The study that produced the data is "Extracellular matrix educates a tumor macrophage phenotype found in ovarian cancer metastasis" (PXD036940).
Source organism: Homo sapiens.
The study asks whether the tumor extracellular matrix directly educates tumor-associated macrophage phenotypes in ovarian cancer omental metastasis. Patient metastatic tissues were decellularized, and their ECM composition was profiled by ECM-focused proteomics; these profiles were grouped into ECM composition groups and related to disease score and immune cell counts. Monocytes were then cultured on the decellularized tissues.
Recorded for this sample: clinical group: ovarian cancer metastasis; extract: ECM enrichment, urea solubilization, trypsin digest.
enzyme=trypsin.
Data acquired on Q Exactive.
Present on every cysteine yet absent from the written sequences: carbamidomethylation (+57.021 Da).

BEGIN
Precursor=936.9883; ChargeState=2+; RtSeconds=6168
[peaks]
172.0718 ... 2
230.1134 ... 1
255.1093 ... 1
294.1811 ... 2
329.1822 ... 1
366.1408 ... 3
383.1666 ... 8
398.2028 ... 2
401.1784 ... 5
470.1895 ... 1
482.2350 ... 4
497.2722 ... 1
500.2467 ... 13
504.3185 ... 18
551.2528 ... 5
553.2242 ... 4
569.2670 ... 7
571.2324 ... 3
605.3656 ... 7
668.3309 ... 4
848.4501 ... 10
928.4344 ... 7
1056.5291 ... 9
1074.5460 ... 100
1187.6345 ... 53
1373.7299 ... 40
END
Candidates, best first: {"(carb)-QTQVSVLPEGGETPLFK": "85%"}
Mods: carbamylation on the N-terminus; Precursor error: -0.5 ppm; Share of listed intensity explained: 93%; Backbone bonds with an ion: 9 of 16; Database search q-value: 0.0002; Residues whose order the peaks leave open: T2-Q3, S5-V6, P8-E9, G10-E12, P14-L15, F16-K17
Labelled peaks: {"b1": 172.0718, "internal-TQ": 230.1134, "b2-H2O": 255.1093, "y2": 294.1811, "internal-TQV": 329.1822, "b3-H2O": 383.1666, "b3": 401.1784, "internal-PEGGE": 470.1895, "b4-H2O": 482.2350, "b4": 500.2467, "y4": 504.3185, "b5-H2O": 569.2670, "internal-PEGGET": 571.2324, "y5": 605.3656, "b6-H2O": 668.3309, "y8": 848.4501, "y10-H2O": 1056.5291, "y10": 1074.5460, "y11": 1187.6345, "y13": 1373.7299}